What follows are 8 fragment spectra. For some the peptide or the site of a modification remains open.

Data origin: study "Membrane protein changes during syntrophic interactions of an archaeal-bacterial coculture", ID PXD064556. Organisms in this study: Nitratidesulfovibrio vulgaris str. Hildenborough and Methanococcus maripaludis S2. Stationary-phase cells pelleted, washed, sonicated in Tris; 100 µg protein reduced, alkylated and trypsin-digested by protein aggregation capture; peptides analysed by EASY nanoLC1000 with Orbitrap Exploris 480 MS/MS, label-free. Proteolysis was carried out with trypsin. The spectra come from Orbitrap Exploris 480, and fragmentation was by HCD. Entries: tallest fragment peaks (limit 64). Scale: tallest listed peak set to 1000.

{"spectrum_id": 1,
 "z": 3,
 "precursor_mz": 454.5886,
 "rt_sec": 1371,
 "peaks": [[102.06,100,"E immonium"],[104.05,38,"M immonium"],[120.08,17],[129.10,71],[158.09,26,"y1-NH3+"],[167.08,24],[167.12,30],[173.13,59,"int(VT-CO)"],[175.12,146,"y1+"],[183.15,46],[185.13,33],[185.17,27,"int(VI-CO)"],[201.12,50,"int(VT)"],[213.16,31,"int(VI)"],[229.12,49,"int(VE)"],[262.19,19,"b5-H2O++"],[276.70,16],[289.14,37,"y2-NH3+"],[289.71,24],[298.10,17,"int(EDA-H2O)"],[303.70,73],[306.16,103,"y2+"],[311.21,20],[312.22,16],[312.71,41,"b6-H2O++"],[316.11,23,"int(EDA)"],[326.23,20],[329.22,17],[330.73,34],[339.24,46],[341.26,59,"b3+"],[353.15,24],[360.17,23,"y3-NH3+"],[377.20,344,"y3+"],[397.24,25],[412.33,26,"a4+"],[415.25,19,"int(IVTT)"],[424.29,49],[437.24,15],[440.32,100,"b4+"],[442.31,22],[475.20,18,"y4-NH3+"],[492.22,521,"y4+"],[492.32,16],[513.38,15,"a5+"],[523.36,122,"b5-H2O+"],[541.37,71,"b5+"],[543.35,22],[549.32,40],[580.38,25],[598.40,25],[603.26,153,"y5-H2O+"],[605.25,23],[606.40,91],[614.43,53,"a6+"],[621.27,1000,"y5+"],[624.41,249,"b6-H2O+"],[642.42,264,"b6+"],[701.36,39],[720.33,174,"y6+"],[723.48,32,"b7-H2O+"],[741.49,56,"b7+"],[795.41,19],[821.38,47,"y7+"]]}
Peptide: KVIVTTVEDAMR
Assignment confidence: 99%
Elemental formula: C58H104N16O19S
Intensity explained: 82%
Neutral mass: 1360.744 Da
Order not fixed by the main ion series: K1-I3

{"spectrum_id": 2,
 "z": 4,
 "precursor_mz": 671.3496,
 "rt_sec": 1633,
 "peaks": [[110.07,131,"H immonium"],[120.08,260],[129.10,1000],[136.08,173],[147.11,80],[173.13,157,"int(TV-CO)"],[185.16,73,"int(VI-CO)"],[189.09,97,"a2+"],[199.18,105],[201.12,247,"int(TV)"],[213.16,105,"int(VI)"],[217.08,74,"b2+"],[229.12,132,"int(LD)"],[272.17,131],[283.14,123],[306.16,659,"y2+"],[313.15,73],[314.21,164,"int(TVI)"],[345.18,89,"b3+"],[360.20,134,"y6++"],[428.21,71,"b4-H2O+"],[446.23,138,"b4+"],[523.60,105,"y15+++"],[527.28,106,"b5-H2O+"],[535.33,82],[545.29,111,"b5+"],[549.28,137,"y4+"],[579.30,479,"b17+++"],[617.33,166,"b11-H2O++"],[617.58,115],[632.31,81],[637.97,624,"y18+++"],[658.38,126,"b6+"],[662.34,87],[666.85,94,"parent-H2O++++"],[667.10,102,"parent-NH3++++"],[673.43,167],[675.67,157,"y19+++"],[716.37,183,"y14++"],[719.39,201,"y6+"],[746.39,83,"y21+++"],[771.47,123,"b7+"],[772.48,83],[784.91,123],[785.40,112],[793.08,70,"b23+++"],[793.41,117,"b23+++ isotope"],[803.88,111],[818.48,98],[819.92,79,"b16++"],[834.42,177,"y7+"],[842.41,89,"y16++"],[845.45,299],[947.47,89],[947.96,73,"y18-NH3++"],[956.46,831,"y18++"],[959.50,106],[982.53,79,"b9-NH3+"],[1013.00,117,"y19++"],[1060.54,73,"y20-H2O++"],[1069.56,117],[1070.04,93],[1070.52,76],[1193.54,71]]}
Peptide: SEKTVIIPMDHGVSSGPLDGIKDMR
Assignment confidence: 50%
Other possibilities: SEKTVIIPMDHGVSSGPLDGLKDMR (50%)
Neutral mass: 2681.369 Da

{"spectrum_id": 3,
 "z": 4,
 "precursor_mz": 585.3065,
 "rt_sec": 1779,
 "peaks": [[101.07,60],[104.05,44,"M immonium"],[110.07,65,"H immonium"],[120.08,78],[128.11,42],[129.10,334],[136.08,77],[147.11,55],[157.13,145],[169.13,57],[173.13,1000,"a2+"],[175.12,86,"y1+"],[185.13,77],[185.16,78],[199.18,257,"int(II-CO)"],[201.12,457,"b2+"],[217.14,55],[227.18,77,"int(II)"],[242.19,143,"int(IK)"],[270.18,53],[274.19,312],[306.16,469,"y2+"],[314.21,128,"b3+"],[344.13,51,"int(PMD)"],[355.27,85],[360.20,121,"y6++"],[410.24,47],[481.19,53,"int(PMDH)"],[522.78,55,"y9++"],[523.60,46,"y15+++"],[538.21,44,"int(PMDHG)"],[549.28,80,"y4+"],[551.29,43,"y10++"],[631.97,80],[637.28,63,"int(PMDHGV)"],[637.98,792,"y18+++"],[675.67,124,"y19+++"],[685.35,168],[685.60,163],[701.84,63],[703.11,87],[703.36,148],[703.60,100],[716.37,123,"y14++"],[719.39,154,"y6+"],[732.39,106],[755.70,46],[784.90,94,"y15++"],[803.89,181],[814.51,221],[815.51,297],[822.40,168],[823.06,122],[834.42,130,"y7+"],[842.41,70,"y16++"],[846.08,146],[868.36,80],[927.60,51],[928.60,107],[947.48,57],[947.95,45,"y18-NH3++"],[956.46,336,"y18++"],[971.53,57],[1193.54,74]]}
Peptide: TVIIPMDHGVSSGPLDGIKDMR
Assignment confidence: 50%
Other possibilities: TVIIPMDHGVSSGPLDGLKDMR (50%)
Neutral mass: 2337.197 Da

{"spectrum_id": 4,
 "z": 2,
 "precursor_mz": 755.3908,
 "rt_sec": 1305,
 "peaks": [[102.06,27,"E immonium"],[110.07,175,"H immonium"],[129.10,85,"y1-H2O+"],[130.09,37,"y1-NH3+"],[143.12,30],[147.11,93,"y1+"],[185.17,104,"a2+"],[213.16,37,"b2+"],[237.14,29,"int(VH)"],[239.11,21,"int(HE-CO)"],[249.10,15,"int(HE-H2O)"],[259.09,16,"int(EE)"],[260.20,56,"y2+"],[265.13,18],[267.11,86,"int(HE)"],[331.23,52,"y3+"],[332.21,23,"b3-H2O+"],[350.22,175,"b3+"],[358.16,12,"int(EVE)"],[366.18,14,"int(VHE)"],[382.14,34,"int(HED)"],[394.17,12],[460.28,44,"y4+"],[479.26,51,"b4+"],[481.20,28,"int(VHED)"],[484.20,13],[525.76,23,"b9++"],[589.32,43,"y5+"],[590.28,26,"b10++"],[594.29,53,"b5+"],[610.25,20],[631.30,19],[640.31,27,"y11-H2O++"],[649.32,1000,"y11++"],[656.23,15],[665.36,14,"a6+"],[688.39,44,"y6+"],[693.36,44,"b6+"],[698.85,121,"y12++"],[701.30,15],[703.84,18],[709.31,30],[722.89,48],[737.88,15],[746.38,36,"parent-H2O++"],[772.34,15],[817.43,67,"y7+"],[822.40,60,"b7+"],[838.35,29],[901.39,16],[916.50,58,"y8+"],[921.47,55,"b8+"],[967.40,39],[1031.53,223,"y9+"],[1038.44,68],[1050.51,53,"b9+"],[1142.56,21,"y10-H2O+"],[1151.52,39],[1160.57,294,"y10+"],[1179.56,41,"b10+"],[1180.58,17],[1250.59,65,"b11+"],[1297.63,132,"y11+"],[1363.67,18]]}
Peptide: IVHEDVEVEEALK
Assignment confidence: 90%
Elemental formula: C66H108N16O24
Intensity explained: 88%
Neutral mass: 1508.767 Da
Order not fixed by the main ion series: none

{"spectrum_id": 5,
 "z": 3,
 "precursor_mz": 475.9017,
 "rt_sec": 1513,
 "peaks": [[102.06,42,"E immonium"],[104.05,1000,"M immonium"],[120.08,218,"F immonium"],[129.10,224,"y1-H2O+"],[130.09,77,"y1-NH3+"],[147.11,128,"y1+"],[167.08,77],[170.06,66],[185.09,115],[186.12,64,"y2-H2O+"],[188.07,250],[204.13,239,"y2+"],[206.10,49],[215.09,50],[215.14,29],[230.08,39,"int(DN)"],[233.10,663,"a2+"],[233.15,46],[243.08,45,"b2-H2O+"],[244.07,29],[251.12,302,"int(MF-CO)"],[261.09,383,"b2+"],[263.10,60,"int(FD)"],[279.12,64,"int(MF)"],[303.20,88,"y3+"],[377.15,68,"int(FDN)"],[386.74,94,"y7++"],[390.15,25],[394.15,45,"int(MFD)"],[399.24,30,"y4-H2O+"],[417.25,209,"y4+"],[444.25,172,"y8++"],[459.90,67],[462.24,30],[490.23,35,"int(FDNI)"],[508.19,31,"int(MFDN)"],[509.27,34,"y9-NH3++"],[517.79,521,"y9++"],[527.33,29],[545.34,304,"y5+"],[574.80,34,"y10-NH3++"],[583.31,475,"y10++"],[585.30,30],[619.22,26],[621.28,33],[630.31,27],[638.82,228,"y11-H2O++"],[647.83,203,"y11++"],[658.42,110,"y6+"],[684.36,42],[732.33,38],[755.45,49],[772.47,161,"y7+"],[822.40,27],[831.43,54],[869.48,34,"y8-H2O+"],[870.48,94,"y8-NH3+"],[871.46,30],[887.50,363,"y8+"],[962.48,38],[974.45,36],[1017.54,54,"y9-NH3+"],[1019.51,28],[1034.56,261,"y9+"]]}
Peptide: MEMFDNIKNVGK
Assignment confidence: 99%
Elemental formula: C61H100N16O19S2
Intensity explained: 84%
Neutral mass: 1424.683 Da
Order not fixed by the main ion series: none

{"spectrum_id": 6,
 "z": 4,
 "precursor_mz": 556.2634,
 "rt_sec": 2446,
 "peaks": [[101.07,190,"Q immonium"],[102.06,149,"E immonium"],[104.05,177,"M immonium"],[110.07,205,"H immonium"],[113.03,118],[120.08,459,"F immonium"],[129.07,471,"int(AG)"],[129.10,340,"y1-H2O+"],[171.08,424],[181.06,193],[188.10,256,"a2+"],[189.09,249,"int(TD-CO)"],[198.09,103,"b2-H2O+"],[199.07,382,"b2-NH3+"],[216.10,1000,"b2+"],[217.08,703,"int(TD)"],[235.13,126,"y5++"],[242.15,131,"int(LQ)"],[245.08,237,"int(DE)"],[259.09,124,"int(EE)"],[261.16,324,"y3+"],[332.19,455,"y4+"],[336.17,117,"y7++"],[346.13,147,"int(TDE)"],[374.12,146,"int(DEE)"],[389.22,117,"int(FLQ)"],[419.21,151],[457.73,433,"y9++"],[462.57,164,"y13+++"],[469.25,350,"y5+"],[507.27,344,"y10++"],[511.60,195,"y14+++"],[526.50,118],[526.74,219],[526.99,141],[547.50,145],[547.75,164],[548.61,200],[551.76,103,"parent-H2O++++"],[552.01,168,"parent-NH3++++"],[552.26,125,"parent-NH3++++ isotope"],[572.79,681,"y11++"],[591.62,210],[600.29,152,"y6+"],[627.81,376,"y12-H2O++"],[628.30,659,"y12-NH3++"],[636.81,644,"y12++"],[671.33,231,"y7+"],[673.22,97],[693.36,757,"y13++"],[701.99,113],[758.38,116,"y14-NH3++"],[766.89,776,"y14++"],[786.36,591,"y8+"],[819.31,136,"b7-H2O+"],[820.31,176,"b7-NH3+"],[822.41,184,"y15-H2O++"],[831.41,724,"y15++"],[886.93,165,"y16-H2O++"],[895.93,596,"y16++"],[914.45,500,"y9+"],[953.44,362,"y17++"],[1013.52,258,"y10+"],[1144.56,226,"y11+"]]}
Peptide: TNTDEEFLQMVKDAMHAGGK
Assignment confidence: 99%
Elemental formula: C93H148N26O33S2
Intensity explained: 88%
Neutral mass: 2221.024 Da
Order not fixed by the main ion series: T1-N2, G18-K20

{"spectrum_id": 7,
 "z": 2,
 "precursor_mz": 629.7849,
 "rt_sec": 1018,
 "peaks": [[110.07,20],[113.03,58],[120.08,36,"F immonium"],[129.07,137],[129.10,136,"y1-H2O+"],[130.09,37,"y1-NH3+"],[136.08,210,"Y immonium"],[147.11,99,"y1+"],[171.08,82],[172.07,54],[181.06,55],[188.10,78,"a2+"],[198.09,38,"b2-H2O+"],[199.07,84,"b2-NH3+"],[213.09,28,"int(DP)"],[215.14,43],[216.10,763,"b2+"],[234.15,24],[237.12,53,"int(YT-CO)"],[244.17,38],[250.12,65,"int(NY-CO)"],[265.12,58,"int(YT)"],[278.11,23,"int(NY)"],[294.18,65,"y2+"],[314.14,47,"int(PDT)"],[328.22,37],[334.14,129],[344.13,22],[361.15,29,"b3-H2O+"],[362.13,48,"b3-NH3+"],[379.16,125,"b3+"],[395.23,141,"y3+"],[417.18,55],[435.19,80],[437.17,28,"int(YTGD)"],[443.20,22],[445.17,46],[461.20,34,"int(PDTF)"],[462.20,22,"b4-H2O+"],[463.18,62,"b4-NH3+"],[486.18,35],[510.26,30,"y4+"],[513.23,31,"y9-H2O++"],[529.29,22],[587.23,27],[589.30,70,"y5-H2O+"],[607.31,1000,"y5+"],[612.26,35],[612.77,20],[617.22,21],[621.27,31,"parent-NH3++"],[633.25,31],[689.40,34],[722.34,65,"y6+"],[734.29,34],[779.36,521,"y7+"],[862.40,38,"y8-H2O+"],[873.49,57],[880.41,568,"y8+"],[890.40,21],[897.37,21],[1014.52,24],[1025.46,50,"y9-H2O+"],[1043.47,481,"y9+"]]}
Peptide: TNYTGDPDTFK
Assignment confidence: 99%
Elemental formula: C55H79N13O21
Intensity explained: 80%
Neutral mass: 1257.555 Da
Order not fixed by the main ion series: T1-N2

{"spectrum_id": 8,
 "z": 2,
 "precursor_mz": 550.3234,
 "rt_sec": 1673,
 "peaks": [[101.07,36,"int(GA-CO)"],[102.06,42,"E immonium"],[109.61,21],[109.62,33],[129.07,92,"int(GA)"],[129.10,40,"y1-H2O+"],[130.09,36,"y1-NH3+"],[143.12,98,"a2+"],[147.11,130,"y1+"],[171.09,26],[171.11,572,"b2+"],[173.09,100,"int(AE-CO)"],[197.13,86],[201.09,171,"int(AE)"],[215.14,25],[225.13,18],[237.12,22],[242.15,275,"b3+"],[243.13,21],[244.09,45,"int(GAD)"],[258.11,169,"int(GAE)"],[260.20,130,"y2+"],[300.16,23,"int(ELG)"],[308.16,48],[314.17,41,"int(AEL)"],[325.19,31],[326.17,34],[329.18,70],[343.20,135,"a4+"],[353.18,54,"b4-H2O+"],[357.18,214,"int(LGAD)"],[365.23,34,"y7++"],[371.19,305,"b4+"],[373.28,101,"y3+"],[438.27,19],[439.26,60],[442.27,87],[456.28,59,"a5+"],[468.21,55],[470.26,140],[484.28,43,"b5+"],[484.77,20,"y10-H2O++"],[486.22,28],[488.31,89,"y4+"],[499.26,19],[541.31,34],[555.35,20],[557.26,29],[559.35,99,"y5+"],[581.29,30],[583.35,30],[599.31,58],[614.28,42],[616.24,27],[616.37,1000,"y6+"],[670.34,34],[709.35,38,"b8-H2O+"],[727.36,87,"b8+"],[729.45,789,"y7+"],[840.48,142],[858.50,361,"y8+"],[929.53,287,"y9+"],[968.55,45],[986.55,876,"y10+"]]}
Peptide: LGAELGADIIK
Assignment confidence: 99%
Elemental formula: C49H86N12O16
Intensity explained: 83%
Neutral mass: 1098.632 Da
Order not fixed by the main ion series: none